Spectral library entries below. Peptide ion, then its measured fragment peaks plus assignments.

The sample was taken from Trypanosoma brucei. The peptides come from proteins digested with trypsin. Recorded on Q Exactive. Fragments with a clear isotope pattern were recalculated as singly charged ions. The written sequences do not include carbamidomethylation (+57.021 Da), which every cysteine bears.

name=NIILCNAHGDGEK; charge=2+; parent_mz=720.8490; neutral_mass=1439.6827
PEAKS
110.0723 13 (imm. H)
120.0814 19
129.1026 39 (y1-H2O)
130.0866 4 (y1-NH3)
136.0765 8
141.1029 4
143.1180 4
147.1131 17 (y1)
155.1187 9
169.1333 15
175.1198 12
183.1138 10
185.1285 15
199.1817 4
200.1398 100 (a2)
201.1243 8
203.1217 4
216.0988 10
226.1197 9
228.1348 78 (b2)
244.1306 9
249.1249 4
261.1561 38
277.1195 15
286.1401 24
300.1571 13
332.1983 15
333.1805 4 (y3)
341.2188 31 (b3)
371.1904 22
390.2001 32
392.1498 9
424.2209 9
425.7870 6
461.2419 9
494.2056 8 (y9^2)
505.2249 17 (y5)
537.2671 27
582.3898 4
601.3974 5
620.3806 15
626.9102 6
628.2115 11
633.7545 7
642.2880 23 (y6)
645.6342 6
654.5439 13
657.3337 12
657.6863 11
670.8626 7
674.3035 9
684.2841 18
703.3729 5
704.3649 7
747.3637 4
827.3660 13 (y8)
881.3992 4
907.4003 4
918.4188 20
952.5245 11
972.4786 79
987.3953 37 (y9)
1100.4836 54 (y10)
1213.5670 56 (y11)
//
Probability: 98%

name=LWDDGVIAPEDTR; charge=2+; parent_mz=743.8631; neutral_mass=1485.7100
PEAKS
101.0715 45
102.0557 35 (imm. E)
104.0534 19
110.0721 28
120.0812 69
129.1026 60
130.0866 26
132.0811 12
136.0761 90
141.1026 51
147.1134 40
155.0819 14
158.0927 14 (y1-NH3)
159.0920 39 (imm. W)
169.0972 13
169.1338 17
171.1496 64
175.1192 79 (y1)
185.1652 33
187.0876 12
197.1290 21
199.1442 23
201.1237 21
212.1031 15
213.1592 18
215.1398 28
217.1375 35
228.1345 12
242.1506 17
244.0933 16
245.1321 14
272.1759 31 (a2)
274.1877 51
276.1672 66 (y2)
290.1454 45
300.1727 23 (b2)
357.2508 27
370.1731 17
405.1711 15
501.2806 32
518.2579 12
577.3089 30
617.2901 45 (y5)
630.2564 19
654.3980 28
658.3162 48
688.3276 66 (y6)
722.3160 35
727.3333 25
763.3757 13
800.4275 14
801.4153 100 (y7)
816.3315 37
872.3907 15
880.3270 13
881.3311 33
886.4353 17
889.4090 55
957.5059 26 (y9)
958.4864 13
983.4793 34
983.4891 39
1072.5461 19 (y10)
1187.5590 73 (y11)
//
Probability: 99%

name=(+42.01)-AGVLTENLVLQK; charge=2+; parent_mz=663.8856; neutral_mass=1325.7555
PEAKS
101.0712 5 (imm. Q)
102.0555 6 (imm. E)
114.0556 8 (b1)
120.0810 23
129.1025 56 (y1-H2O)
130.0862 12 (y1-NH3)
136.0757 19
143.1178 8
147.1128 21 (y1)
155.0816 14
157.0970 4 (internal GV)
159.0911 5
171.0762 11 (b2)
171.1127 4
175.1190 11
183.1129 4
183.1492 24
185.0916 4
185.1650 5
187.1439 4 (internal LT-CO)
197.1286 4 (internal LT-H2O)
201.1239 7
211.1438 11
215.1384 11 (internal LT)
219.1496 6
228.0981 8
242.1500 78 (a3)
257.1604 8 (y2-H2O)
258.1457 14 (y2-NH3)
259.1069 5
268.1656 8
270.1448 100 (b3)
275.1717 12 (y2)
288.2039 9
326.1719 8
357.1749 4 (internal ENL)
383.2307 16 (b4)
388.2552 40 (y3)
431.1550 4
458.2247 16 (internal LTEN)
484.2763 10 (b5)
486.2712 4
487.3250 17 (y4)
557.2912 5
571.3066 4
595.3058 4 (b6-H2O)
651.0052 5
652.3589 4
683.6973 4
684.0214 5
684.2989 4
714.4485 7 (y6)
773.4090 11
783.3688 11
840.4426 10 (b8)
843.4970 17 (y7)
844.5298 52
894.4850 5
944.5396 50 (y8)
975.0023 4
981.5430 8
1057.6252 51 (y9)
1078.5886 4
1785.9452 14
//
Probability: 99%

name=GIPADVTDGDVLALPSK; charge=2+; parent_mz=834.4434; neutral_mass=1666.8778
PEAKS
102.0552 3
104.0533 7
120.0810 39
129.1026 14 (y1-H2O)
130.0863 7 (y1-NH3)
133.0609 13
136.0758 58
141.1020 18
143.1181 24 (a2)
145.0609 4
147.1127 19 (y1)
159.0913 7
169.0970 19
171.1131 5 (b2)
175.1189 14
185.0924 4
187.0707 5
204.0983 4
210.0256 28
212.0208 4
215.1395 4
226.1198 5
228.1335 13
234.1447 6 (y2)
284.1242 75 (internal PAD)
329.1809 3
331.1982 98 (y3)
342.1478 10
355.1974 29
383.1921 21 (internal PADV)
444.2817 22 (y4)
466.2336 4
484.2373 6 (internal PADVT)
515.3167 7 (y5)
523.2609 4
580.2829 78
599.2722 7
615.3044 14
628.3997 3 (y6)
728.3470 4
740.3861 4 (y15-H2O^2)
744.8311 9
771.3063 4
784.3701 18
785.3793 28
790.3900 3
841.3962 45
842.3965 100
849.4057 4
862.4194 4
899.5099 13 (y9)
947.4787 8
948.4553 5
1012.4901 4
1014.5362 21 (y10)
1068.5157 5
1069.5388 19
1070.5240 12
1115.5966 39 (y11)
1214.6582 5 (y12)
1229.5989 21
1314.6644 4
1329.6660 21 (y13)
1497.7756 40 (y15)
//
Probability: 99%